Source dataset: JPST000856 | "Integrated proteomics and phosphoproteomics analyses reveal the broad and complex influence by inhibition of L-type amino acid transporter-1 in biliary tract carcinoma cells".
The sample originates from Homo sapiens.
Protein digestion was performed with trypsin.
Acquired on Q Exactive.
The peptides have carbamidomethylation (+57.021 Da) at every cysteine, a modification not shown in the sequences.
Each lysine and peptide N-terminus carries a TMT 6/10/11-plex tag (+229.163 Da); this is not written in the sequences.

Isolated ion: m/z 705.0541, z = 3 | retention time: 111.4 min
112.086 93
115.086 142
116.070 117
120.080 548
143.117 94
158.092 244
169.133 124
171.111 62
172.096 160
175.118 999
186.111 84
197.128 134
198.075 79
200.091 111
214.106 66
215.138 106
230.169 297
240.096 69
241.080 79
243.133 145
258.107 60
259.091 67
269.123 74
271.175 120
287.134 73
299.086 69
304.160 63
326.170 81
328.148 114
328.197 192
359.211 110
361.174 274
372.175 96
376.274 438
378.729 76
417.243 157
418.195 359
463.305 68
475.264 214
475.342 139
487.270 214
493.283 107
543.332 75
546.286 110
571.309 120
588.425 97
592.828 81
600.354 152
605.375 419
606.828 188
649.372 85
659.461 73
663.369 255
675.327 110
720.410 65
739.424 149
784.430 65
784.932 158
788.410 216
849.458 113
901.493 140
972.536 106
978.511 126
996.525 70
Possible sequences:
1. EQLRQEQALLEEIER (0.99)
Modified residues: only the fixed ones | Formula: C87[13C]4H154N25[15N]O31 | Source protein: Plectin (PLEC, Q15149) | Protein positions: 1383-1397 | Stretches of unproven order: Q5-Q7
Peaks accounted for:
112.086 93 Imm-R-NH3
115.086 142 unknown
116.070 117 unknown
120.080 548 unknown
143.117 94 unknown
158.092 244 y1-NH3
169.133 124 unknown
171.111 62 unknown
172.096 160 unknown
175.118 999 y1
186.111 84 unknown
197.128 134 unknown
198.075 79 unknown
200.091 111 unknown
214.106 66 unknown
215.138 106 unknown
230.169 297 cleaved tag
240.096 69 unknown
241.080 79 unknown
243.133 145 unknown
258.107 60 unknown
259.091 67 unknown
269.123 74 unknown
271.175 120 unknown
287.134 73 y2-NH3
299.086 69 unknown
304.160 63 y2
326.170 81 unknown
328.148 114 unknown
328.197 192 unknown
359.211 110 b1
361.174 274 unknown
372.175 96 internal LEE
376.274 438 unknown
378.729 76 b4++
417.243 157 y3
418.195 359 unknown
463.305 68 unknown
475.264 214 unknown
475.342 139 unknown
487.270 214 b2
493.283 107 unknown
543.332 75 unknown
546.286 110 y4
571.309 120 b7++
588.425 97 unknown
592.828 81 unknown
600.354 152 b3
605.375 419 unknown
606.828 188 b8++
649.372 85 unknown
659.461 73 unknown
663.369 255 b9++
675.327 110 y5
720.410 65 unknown
739.424 149 b4-NH3
784.430 65 b11++
784.932 158 unknown
788.410 216 y6
849.458 113 unknown
901.493 140 y7
972.536 106 y8
978.511 126 unknown
996.525 70 b6-NH3